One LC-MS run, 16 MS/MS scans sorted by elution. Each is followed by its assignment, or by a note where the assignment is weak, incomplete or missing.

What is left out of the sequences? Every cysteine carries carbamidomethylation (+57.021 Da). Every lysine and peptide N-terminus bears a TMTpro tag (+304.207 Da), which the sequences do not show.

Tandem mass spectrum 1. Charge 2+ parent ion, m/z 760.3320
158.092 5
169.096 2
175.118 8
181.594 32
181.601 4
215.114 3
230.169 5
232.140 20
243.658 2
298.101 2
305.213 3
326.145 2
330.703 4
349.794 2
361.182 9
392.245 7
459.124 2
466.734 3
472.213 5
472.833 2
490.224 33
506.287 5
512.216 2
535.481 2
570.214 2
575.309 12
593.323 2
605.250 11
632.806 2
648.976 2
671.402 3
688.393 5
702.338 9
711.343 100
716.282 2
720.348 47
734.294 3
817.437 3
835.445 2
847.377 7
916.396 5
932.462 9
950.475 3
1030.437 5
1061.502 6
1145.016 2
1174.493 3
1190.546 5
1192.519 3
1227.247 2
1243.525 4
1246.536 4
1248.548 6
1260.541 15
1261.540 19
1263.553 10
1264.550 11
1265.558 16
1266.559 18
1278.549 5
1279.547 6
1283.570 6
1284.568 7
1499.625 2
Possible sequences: {"SNS(ph)LEDEEGR": "99%"}
Mass error: -1.9 ppm
Protein's organism: Mus musculus
Ions assigned: 711.343 [prec-H3PO4++] | 490.224 [y4+] | 232.140 [y2+] | 575.309 [b3-H3PO4+] | 605.250 [y5+] | 361.182 [y3+] | 932.462 [b6-H3PO4+] | 175.118 [y1+] | 392.245 [b1+] | 847.377 [y7+] | 1061.502 [b7-H3PO4+] | 916.396 [y8-H3PO4+] | 506.287 [b2+] | 472.213 [y4-H2O+] | 158.092 [y1-NH3+] | 1030.437 [b6+] | 1190.546 [b8-H3PO4+] | 688.393 [b4-H3PO4+] | 305.213 [tag ion] | 734.294 [y6+] | 215.114 [y2-NH3+] | 817.437 [b5-H3PO4+] | 716.282 [y6-H2O+]

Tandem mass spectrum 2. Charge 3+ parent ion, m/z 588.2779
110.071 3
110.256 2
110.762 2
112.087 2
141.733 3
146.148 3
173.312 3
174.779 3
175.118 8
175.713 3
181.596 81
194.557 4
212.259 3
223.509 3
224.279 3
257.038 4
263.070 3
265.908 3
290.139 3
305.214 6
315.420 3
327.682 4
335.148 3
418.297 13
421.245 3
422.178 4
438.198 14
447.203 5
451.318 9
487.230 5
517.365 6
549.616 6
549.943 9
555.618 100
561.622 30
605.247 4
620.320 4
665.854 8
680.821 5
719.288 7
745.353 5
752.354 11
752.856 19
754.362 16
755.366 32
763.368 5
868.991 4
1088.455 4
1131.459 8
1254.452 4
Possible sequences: {"LVTGDRNNS(ph)SCR": "85%", "LVTGDRNNSS(ph)CR": "10%"}
The peaks do not settle the modification site.
Mass error: -2.0 ppm
Protein's organism: Mus musculus
Ions assigned (top candidate): 555.618 [prec-H3PO4+++] | 438.198 [y7-H3PO4++] | 418.297 [b1+] | 175.118 [y1+] | 665.854 [b10-H3PO4++] | 719.288 [y6-H3PO4+] | 305.214 [tag ion] | 517.365 [b2+] | 422.178 [y3+] | 605.247 [y5-H3PO4+] | 335.148 [y2+] | 112.087 [imm(R-NH3)]

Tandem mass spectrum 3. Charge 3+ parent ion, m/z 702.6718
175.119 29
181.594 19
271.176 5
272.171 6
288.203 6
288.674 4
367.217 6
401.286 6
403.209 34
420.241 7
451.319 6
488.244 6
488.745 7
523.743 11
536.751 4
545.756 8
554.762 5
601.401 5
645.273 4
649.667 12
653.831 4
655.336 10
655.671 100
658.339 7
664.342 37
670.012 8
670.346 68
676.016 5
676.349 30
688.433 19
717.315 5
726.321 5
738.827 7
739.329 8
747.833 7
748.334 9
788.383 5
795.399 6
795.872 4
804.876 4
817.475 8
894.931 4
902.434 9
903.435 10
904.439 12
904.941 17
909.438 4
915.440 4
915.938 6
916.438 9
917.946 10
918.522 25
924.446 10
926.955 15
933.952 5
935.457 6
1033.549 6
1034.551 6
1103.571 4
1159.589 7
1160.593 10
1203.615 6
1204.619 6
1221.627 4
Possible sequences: {"DRGGDTS(ph)DTESSIIIR": "70%", "DRGGDT(ph)SDTESSIIIR": "25%"}
The peaks do not settle the modification site.
Protein's organism: Mus musculus
Ions assigned (top candidate): 403.209 [b5++] | 175.119 [y1+] | 918.522 [y8+] | 688.433 [y6+] | 748.334 [b12-H3PO4++ iso1] | 670.012 [prec-H3PO4+++] | 817.475 [y7+] | 545.756 [b8-H3PO4++] | 420.241 [b1+] | 747.833 [b12-H3PO4++] | 488.745 [b7-H3PO4++ iso1] | 401.286 [y3+] | 1034.551 [y9+ iso1] | 488.244 [b7-H3PO4++] | 288.203 [y2+] | 1204.619 [y11-H3PO4+ iso1] | 1203.615 [y11-H3PO4+] | 1033.549 [y9+] | 271.176 [y2-NH3+] | 601.401 [y5+] | 788.383 [b5-NH3+] | 645.273 [b9++] | 288.674 [b2++]

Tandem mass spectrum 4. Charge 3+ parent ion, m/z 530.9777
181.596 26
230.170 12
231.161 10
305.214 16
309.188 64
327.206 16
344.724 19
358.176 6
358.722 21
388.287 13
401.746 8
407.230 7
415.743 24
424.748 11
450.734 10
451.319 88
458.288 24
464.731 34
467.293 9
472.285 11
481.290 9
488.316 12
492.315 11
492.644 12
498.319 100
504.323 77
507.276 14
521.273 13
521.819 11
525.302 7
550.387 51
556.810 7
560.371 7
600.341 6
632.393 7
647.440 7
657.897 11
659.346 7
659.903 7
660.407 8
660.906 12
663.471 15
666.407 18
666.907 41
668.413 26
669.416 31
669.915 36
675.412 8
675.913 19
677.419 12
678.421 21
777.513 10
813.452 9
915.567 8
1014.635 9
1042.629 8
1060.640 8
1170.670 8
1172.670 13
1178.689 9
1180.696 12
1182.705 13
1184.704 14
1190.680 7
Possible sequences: {"RSS(ph)VNLVK": "80%", "RS(ph)SVNLVK": "20%"}
The peaks do not settle the modification site.
Protein's organism: Mus musculus
Ions assigned (top candidate): 498.319 [prec-H3PO4+++] | 451.319 [y1+] | 309.188 [b3-H3PO4++] | 550.387 [y2+] | 464.731 [b5++] | 415.743 [b5-H3PO4++] | 358.722 [b4-H3PO4++] | 305.214 [tag ion] | 663.471 [y3+] | 521.273 [b6++] | 521.819 [b7-H3PO4++] | 472.285 [b6-H3PO4++] | 231.161 [b1++] | 777.513 [y4+] | 1042.629 [b7-H3PO4+] | 525.302 [prec-NH3+++] | 358.176 [b3++]

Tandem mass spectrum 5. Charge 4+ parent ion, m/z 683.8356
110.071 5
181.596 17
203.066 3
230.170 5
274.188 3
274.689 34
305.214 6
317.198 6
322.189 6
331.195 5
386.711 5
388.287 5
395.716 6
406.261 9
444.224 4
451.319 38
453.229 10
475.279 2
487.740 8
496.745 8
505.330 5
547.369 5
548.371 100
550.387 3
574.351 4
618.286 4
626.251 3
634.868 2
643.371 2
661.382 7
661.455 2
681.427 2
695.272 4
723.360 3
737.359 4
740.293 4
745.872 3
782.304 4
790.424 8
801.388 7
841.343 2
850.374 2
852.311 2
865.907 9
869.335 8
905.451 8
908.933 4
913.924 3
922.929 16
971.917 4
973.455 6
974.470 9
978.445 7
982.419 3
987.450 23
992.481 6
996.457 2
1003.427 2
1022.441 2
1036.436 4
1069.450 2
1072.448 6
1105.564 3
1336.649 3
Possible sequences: {"TVS(ph)SEDSLSSGHQENELPK": "80%", "TVSS(ph)EDSLSSGHQENELPK": "20%"}
The peaks do not settle the modification site.
Protein's organism: Mus musculus
Ions assigned (top candidate): 548.371 [y2+] | 451.319 [y1+] | 274.689 [y2++] | 987.450 [b16-H3PO4++] | 922.929 [b15-H3PO4++] | 865.907 [b14-H3PO4++] | 406.261 [b1+] | 905.451 [b6-H3PO4+] | 790.424 [b5-H3PO4+] | 661.382 [b4-H3PO4+] | 801.388 [b13-H3PO4++] | 992.481 [b7-H3PO4+] | 305.214 [tag ion] | 1072.448 [b7-H2O+] | 110.071 [imm(H)] | 505.330 [b2+] | 971.917 [b15++] | 574.351 [b3-H3PO4+] | 737.359 [b12-H3PO4++] | 1036.436 [b16++] | 1105.564 [b8-H3PO4+] | 1336.649 [b11-H3PO4+] | 203.066 [int(DS)] | 661.455 [y3+] | 1003.427 [b6+] | 850.374 [b13++]

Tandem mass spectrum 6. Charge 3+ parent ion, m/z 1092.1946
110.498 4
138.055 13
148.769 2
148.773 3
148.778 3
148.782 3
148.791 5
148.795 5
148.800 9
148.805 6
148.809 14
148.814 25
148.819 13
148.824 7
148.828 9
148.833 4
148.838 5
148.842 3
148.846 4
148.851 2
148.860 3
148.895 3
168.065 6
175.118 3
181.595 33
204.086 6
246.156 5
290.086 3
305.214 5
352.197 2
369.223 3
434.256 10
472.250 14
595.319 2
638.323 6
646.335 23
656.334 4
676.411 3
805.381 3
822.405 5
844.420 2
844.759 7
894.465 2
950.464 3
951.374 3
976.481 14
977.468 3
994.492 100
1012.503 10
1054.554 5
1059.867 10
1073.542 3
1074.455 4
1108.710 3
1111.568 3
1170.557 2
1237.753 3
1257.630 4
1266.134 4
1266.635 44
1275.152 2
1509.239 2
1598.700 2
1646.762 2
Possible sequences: {"EPDPPDDRDAS(ph)DVEDEKPPLPPR": "90%"}
Mass error: -2.1 ppm
Protein's organism: Mus musculus
Ions assigned: 646.335 [b3+] | 434.256 [b1+] | 305.214 [tag ion] | 1266.134 [y20-H3PO4++] | 369.223 [y3+] | 175.118 [y1+] | 676.411 [y6+] | 1108.710 [y7+] | 1111.568 [y17-H3PO4++] | 1237.753 [y8+] | 352.197 [y3-NH3+]

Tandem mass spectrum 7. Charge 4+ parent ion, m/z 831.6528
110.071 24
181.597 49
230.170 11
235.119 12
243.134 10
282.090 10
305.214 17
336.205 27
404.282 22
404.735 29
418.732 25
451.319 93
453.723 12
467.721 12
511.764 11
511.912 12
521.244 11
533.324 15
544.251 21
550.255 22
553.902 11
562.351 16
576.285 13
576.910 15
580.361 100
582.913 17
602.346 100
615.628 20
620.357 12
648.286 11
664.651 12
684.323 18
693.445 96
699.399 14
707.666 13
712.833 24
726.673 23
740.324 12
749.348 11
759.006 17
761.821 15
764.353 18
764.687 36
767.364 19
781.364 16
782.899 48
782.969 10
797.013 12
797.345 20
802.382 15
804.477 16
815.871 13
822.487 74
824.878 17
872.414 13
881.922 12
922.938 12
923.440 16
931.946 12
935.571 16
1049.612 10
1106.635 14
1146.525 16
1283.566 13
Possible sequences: {"VES(ph)PHGEETDGHSLTQEGNLELEK": "99%"}
Mass error: -0.9 ppm
Protein's organism: Mus musculus
Ions assigned: 602.346 [b3-H3PO4+] | 580.361 [y2+] | 693.445 [y3+] | 451.319 [y1+] | 822.487 [y4+] | 418.732 [b5-H3PO4++] | 110.071 [imm(H)] | 712.833 [b11-H3PO4++] | 404.282 [b1+] | 797.345 [b19+++ iso1] | 684.323 [b10-H3PO4++] | 582.913 [b13+++] | 824.878 [b13-H3PO4++] | 305.214 [tag ion] | 935.571 [y5+] | 781.364 [b12-H3PO4++] | 562.351 [y2-H2O+] | 804.477 [y4-H2O+] | 533.324 [b2+] | 761.821 [b11++] | 1106.635 [y7+] | 699.399 [b4-H3PO4+] | 576.285 [b8-H3PO4++] | 797.013 [b19+++] | 467.721 [b5++] | 931.946 [b15-H3PO4++] | 235.119 [int(PH)] | 511.764 [b7-H3PO4++] | 553.902 [b12+++] | 243.134 [int(LE)] | 1049.612 [y6+]

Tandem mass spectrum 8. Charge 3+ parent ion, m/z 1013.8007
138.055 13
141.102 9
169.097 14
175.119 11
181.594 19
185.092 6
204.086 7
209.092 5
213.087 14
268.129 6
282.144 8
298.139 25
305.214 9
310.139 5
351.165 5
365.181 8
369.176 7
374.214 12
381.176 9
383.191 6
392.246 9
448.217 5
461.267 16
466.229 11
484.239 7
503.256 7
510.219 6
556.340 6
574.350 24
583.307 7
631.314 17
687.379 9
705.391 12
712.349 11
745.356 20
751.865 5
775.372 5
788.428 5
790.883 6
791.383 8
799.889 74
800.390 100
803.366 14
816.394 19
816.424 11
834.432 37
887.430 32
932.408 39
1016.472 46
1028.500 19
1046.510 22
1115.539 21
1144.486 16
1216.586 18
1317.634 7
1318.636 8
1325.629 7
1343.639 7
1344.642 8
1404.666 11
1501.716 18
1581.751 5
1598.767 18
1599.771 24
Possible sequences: {"SS(ph)LMEPDPAEPPSTTVEAANGAEQAR": "95%"}
Mass error: -2.0 ppm
Protein's organism: Mus musculus
Ions assigned: 800.390 [y16++ iso1] | 799.889 [y16++] | 1016.472 [y10+] | 932.408 [b5+] | 834.432 [b5-H3PO4+] | 887.430 [y9+] | 298.139 [int(PAE)] | 1599.771 [y16+ iso1] | 574.350 [b3-H3PO4+] | 1046.510 [b7-H3PO4+] | 1115.539 [y11+] | 745.356 [y7+] | 816.394 [y8+] | 1216.586 [y12+] | 1598.767 [y16+] | 1501.716 [y15+] | 631.314 [y6+] | 461.267 [b2-H3PO4+] | 1144.486 [b7+] | 213.087 [int(PD)] | 803.366 [b4+] | 169.097 [int(PA)] | 705.391 [b4-H3PO4+] | 374.214 [y3+] | 175.119 [y1+] | 1404.666 [y14+] | 381.176 [int(PDPA)] | 392.246 [b1+] | 141.102 [int(PA-CO)] | 305.214 [tag ion] | 282.144 [int(PPS)] | 1318.636 [y13+ iso1] | 1344.642 [b10-H3PO4+ iso1] | 791.383 [y16-NH3++] | 484.239 [int(PPSTT)] | 1343.639 [b10-H3PO4+] | 1317.634 [y13+] | 583.307 [int(PPSTTV)] | 503.256 [y4+] | 510.219 [int(PDPAE)] | 185.092 [int(PS)] | 383.191 [int(PPST)] | 790.883 [y16-H2O++] | 310.139 [int(PDP)] | 775.372 [a4+] | 1581.751 [y16-NH3+]

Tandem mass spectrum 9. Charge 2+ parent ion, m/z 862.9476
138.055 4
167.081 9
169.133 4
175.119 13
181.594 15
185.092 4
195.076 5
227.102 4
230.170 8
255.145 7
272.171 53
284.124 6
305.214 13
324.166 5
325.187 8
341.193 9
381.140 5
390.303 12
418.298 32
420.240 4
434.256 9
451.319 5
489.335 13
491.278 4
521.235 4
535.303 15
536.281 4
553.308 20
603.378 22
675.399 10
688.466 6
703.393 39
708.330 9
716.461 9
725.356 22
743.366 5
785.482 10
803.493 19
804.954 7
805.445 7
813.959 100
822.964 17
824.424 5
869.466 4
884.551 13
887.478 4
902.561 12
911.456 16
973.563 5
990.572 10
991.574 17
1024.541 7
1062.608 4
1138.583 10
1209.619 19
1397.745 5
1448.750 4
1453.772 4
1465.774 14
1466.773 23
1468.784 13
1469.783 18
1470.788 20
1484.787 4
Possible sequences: {"LANISVPASES(ph)PR": "98%"}
Mass error: -1.4 ppm
Protein's organism: Mus musculus
Ions assigned: 813.959 [prec-H3PO4++] | 272.171 [y2+] | 418.298 [b1+] | 725.356 [y7-H3PO4+] | 603.378 [b3+] | 1209.619 [y12-H3PO4+] | 803.493 [b5+] | 911.456 [y9-H3PO4+] | 884.551 [b6-H2O+] | 175.119 [y1+] | 305.214 [tag ion] | 489.335 [b2+] | 390.303 [a1+] | 902.561 [b6+] | 1138.583 [y11-H3PO4+] | 785.482 [b5-H2O+] | 341.193 [y3-H3PO4+] | 716.461 [b4+] | 255.145 [y2-NH3+] | 1024.541 [y10-H3PO4+] | 688.466 [a4+] | 824.424 [y8-H3PO4+]

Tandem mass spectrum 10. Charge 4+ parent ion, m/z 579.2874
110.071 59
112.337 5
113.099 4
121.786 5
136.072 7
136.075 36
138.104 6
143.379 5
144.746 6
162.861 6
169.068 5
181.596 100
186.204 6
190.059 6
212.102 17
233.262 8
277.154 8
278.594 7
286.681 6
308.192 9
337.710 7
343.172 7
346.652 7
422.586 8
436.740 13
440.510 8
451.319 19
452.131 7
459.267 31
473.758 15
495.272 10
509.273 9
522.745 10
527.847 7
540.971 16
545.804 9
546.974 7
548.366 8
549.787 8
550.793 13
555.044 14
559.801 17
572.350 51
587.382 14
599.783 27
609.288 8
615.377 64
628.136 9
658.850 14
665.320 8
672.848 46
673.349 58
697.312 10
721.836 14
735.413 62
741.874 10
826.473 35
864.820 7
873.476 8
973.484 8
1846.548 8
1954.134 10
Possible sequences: {"MGRLS(ph)DATPEHYLVQGR": "90%"}
Mass error: -2.4 ppm
Protein's organism: Mus musculus
Ions assigned: 735.413 [y6+] | 110.071 [imm(H)] | 673.349 [b10-H3PO4++ iso1] | 572.350 [y5+] | 672.848 [b10-H3PO4++] | 136.075 [imm(Y)] | 459.267 [y4+] | 599.783 [b8-H2O++] | 559.801 [b8-H3PO4++] | 473.758 [b6-H3PO4++] | 721.836 [b10++] | 436.740 [y7++] | 522.745 [b6++] | 509.273 [b7-H3PO4++] | 549.787 [y9++] | 343.172 [y3-NH3+] | 286.681 [y5++]

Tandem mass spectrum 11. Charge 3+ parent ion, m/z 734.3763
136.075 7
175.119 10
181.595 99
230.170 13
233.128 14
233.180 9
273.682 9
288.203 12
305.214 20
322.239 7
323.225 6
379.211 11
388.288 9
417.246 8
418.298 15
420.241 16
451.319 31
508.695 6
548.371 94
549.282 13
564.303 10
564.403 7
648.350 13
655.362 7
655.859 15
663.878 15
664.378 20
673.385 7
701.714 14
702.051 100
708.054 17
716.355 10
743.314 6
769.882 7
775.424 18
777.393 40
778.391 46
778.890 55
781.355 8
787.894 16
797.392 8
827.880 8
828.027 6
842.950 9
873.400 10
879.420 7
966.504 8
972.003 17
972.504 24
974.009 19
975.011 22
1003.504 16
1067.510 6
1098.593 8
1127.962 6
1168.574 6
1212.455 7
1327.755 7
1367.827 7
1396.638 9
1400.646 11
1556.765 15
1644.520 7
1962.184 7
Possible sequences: {"DEVEPPRIS(ph)MDPK": "99%"}
Mass error: -1.2 ppm
Protein's organism: Mus musculus
Ions assigned: 548.371 [y2+] | 778.890 [b11-H3PO4++ iso1] | 778.391 [b11-H3PO4++] | 777.393 [b4+] | 451.319 [y1+] | 664.378 [y9-H3PO4++ iso1] | 305.214 [tag ion] | 420.241 [b1+] | 663.878 [y9-H3PO4++] | 701.714 [prec-H3PO4+++] | 648.350 [b3+] | 549.282 [b2+] | 564.303 [b7++]

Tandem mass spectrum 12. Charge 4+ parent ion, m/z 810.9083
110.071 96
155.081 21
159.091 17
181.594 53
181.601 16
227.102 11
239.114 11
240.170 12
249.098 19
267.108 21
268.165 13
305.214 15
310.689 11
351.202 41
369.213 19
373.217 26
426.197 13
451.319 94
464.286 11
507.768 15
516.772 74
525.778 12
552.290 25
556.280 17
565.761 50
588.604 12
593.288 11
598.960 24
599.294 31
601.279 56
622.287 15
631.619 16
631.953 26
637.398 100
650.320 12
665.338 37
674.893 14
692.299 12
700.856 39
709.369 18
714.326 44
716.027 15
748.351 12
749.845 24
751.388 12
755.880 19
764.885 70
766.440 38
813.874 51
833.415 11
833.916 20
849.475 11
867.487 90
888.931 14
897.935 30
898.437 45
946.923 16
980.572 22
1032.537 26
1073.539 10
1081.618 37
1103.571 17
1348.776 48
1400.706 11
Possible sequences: {"RQSS(ph)TADAPEAQHEPGITITEWK": "70%", "RQS(ph)STADAPEAQHEPGITITEWK": "25%"}
The peaks do not settle the modification site.
Protein's organism: Mus musculus
Ions assigned (top candidate): 637.398 [y2+] | 110.071 [imm(H)] | 451.319 [y1+] | 867.487 [y4+] | 516.772 [b7-H3PO4++] | 764.885 [b12-H3PO4++] | 601.279 [b8++] | 813.874 [b12++] | 565.761 [b7++] | 1348.776 [y9+] | 898.437 [b14-H3PO4++ iso1] | 714.326 [b10++] | 700.856 [b11-H3PO4++] | 766.440 [y3+] | 665.338 [b10-H3PO4++] | 1081.618 [y6+] | 897.935 [b14-H3PO4++] | 631.953 [b14+++ iso1] | 1032.537 [b7-H3PO4+] | 373.217 [b4-H3PO4++] | 552.290 [b8-H3PO4++] | 749.845 [b11++] | 980.572 [y5+] | 155.081 [int(PG)] | 267.108 [int(HE)] | 833.916 [b13-H3PO4++ iso1] | 249.098 [int(HE-H2O)] | 369.213 [int(PGIT)] | 1103.571 [b8-H3PO4+] | 159.091 [imm(W)] | 946.923 [b14++] | 631.619 [b14+++] | 305.214 [tag ion] | 674.893 [y9++] | 426.197 [int(PEAQ)] | 268.165 [int(PGI)] | 692.299 [int(PEAQHE)] | 588.604 [b13+++] | 1400.706 [b11-H3PO4+] | 310.689 [y2-NH3++] | 227.102 [int(PE)] | 239.114 [int(HE-CO)] | 833.415 [b13-H3PO4++] | 849.475 [y4-H2O+]

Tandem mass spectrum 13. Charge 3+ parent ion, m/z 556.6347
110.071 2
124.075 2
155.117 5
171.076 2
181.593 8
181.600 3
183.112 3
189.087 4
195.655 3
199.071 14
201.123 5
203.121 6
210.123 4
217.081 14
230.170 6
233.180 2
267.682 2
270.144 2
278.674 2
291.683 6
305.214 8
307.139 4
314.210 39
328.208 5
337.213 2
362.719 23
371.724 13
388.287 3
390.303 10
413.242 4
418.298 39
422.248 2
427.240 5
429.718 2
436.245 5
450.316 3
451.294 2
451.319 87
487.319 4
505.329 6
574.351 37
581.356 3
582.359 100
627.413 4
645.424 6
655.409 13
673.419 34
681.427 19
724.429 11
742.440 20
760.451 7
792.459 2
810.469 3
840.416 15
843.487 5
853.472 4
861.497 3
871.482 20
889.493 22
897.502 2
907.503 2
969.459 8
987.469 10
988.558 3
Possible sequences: {"ISS(ph)VSEVMK": "98%"}
Mass error: -2.4 ppm
Protein's organism: Mus musculus
Ions assigned: 582.359 [y2+] | 451.319 [y1+] | 418.298 [b1+] | 574.351 [b3-H3PO4+] | 673.419 [b4-H3PO4+] | 889.493 [b6-H3PO4+] | 681.427 [y3+] | 840.416 [b5-H2O+] | 199.071 [int(SE-H2O)] | 217.081 [int(SE)] | 987.469 [b6+] | 390.303 [a1+] | 969.459 [b6-H2O+] | 305.214 [tag ion] | 760.451 [b5-H3PO4+] | 505.329 [b2+] | 291.683 [y2++] | 487.319 [b2-H2O+] | 189.087 [int(SE-CO)] | 810.469 [y4+] | 988.558 [b7-H3PO4+] | 792.459 [y4-H2O+] | 897.502 [y5+]

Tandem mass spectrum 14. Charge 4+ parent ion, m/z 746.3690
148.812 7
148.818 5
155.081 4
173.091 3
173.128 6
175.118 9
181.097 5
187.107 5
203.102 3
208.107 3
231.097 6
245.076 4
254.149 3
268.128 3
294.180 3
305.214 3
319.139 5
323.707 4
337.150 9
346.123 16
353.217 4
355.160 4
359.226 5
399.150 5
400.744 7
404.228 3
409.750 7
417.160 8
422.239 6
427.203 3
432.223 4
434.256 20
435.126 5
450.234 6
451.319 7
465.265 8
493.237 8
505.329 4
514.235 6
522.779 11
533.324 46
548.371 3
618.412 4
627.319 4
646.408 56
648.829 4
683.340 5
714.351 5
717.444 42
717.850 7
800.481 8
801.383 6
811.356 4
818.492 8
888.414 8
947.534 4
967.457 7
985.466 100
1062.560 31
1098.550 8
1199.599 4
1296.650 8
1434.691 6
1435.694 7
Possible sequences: {"EVIATEDVASLSS(ph)PTLPSSSLSHDR": "95%"}
Mass error: -2.9 ppm
Protein's organism: Mus musculus
Ions assigned: 985.466 [y9+] | 646.408 [b3+] | 533.324 [b2+] | 717.444 [b4+] | 1062.560 [b7+] | 434.256 [b1+] | 346.123 [int(TED)] | 175.118 [y1+] | 493.237 [y9++] | 1296.650 [y12+] | 800.481 [b5-H2O+] | 417.160 [int(ATED)] | 888.414 [y8+] | 1098.550 [y10+] | 818.492 [b5+] | 967.457 [y9-H2O+] | 514.235 [y4+] | 231.097 [int(TE)] | 801.383 [y7+] | 714.351 [y6+] | 683.340 [y13-H3PO4++] | 648.829 [y12++] | 245.076 [int(ED)] | 627.319 [y5+] | 155.081 [int(AT-H2O)] | 505.329 [a2+] | 1199.599 [y11+] | 618.412 [a3+] | 947.534 [b6+] | 427.203 [y3+] | 305.214 [tag ion] | 173.091 [int(AT)] | 203.102 [int(TE-CO)]

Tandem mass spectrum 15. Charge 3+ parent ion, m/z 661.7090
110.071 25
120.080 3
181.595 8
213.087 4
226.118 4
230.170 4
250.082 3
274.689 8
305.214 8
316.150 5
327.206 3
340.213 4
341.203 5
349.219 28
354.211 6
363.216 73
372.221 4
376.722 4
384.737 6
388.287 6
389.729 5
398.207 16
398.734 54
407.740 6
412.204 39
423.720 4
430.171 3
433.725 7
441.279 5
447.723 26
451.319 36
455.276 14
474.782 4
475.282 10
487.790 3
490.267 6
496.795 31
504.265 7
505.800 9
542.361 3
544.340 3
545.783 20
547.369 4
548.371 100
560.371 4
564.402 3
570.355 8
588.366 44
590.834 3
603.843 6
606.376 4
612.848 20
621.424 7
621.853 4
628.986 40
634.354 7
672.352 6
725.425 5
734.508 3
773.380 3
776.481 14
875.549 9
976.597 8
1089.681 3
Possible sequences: {"T(ph)SLHALTVDLPK": "50%", "TS(ph)LHALTVDLPK": "45%"}
The peaks do not settle the modification site.
Protein's organism: Mus musculus
Ions assigned (top candidate): 548.371 [y2+] | 363.216 [b4-H3PO4++] | 398.734 [b5-H3PO4++] | 588.366 [b3-H3PO4+] | 412.204 [b4++] | 451.319 [y1+] | 447.723 [b5++] | 110.071 [imm(H)] | 545.783 [b7-H2O++] | 612.848 [b9-H3PO4++] | 776.481 [y4+] | 455.276 [b6-H3PO4++] | 475.282 [b2-H3PO4+] | 505.800 [b7-H3PO4++] | 875.549 [y5+] | 305.214 [tag ion] | 976.597 [y6+] | 274.689 [y2++] | 504.265 [b6++] | 725.425 [b4-H3PO4+] | 316.150 [int(TVD)] | 1089.681 [y7+]

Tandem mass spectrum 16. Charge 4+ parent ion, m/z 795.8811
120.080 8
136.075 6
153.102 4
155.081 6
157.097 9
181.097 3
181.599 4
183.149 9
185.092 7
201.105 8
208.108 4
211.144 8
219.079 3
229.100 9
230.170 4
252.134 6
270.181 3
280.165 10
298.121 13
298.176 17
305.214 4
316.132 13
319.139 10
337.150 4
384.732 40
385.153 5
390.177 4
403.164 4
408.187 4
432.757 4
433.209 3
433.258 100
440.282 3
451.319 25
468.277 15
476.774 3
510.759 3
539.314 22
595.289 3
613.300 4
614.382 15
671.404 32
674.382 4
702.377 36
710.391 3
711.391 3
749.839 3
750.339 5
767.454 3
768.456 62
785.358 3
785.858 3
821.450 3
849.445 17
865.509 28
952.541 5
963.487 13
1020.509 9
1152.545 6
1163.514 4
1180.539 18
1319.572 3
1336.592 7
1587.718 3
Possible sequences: {"YAYFNGCSS(ph)PTAPLSPMSPPGYK": "50%", "YAYFNGCSSPTAPLS(ph)PMSPPGYK": "35%", "YAYFNGCS(ph)SPTAPLSPMSPPGYK": "10%"}
The peaks do not settle the modification site.
Protein's organism: Mus musculus
Ions assigned (top candidate): 433.258 [y5++] | 768.456 [y4+] | 384.732 [y4++] | 702.377 [b3+] | 671.404 [y3+] | 865.509 [y5+] | 451.319 [y1+] | 539.314 [b2+] | 1180.539 [b7+] | 849.445 [b4+] | 298.176 [int(PLS)] | 468.277 [b1+] | 614.382 [y2+] | 316.132 [int(SPM)] | 298.121 [int(SPM-H2O)] | 963.487 [b5+] | 280.165 [int(PLS-H2O)] | 319.139 [int(FNG)] | 1020.509 [b6+] | 183.149 [int(PL-CO)] | 157.097 [int(SP-CO)] | 229.100 [int(PM)] | 211.144 [int(PL)] | 120.080 [imm(F)] | 201.105 [int(PM-CO)] | 1336.592 [b9-H3PO4+] | 185.092 [int(SP)] | 1152.545 [a7+] | 136.075 [imm(Y)] | 252.134 [int(PPG)] | 155.081 [int(PG)] | 952.541 [y6+] | 674.382 [a3+] | 613.300 [int(PLSPMS)] | 1163.514 [b7-NH3+] | 305.214 [tag ion] | 403.164 [int(SPMS)] | 440.282 [a1+] | 821.450 [a4+] | 476.774 [y6++] | 219.079 [int(MS)]

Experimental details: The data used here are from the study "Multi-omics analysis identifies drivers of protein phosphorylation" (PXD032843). The sample derives from Mus musculus. Sample details: strain: Collaborative Cross strains (mixed in multiplex); material: heart; treatment: fasted 6 hours; extract: Fe-NTA phosphopeptide enrichment; multiplexed samples: male and female mice of 58 Collaborative Cross strains plus pooled reference. Digestion was done with trypsin. Spectra were acquired by HCD fragmentation.